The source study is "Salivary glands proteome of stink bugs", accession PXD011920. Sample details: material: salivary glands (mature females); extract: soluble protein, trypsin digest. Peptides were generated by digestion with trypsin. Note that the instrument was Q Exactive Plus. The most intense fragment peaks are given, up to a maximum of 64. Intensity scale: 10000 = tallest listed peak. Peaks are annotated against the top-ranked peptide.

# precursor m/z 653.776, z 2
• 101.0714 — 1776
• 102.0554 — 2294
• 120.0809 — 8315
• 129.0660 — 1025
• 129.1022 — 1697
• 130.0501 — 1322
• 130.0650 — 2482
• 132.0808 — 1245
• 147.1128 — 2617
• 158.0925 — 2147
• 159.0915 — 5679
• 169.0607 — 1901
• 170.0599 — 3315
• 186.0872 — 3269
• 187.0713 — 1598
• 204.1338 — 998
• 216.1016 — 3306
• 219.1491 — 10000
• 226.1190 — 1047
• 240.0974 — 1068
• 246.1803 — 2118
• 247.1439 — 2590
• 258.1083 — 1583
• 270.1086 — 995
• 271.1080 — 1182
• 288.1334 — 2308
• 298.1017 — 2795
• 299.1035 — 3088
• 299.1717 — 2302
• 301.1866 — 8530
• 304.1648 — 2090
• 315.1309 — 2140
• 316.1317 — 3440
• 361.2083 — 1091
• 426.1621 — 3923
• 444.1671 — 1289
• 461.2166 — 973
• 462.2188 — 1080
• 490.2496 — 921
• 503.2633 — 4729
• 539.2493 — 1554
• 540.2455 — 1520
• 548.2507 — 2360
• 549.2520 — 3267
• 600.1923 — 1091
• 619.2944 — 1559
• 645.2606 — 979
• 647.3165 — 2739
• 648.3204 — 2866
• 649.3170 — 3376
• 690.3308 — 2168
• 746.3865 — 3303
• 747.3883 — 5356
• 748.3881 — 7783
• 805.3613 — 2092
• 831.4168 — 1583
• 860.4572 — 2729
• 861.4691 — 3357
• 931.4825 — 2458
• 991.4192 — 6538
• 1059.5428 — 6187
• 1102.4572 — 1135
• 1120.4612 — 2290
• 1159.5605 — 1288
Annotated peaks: {"immonium E": 102.0554, "y1-H2O": 129.1022, "y1": 147.1128, "immonium W": 159.0915, "y2": 246.1803, "a2": 288.1334, "b2": 316.1317, "y3": 361.2083, "y4": 490.2496, "y5": 619.2944, "precursor-NH3++": 645.2606, "y6": 690.3308, "y7": 805.3613, "y9": 991.4192, "y10-H2O": 1102.4572, "y10": 1120.4612}
Peptide matches: {"WEGEDAEEDVK": "near certain, 99%"}
Mods: none
Elemental formula: C55H79N13O24
Intensity explained: 22%
Bond coverage: 9 of 10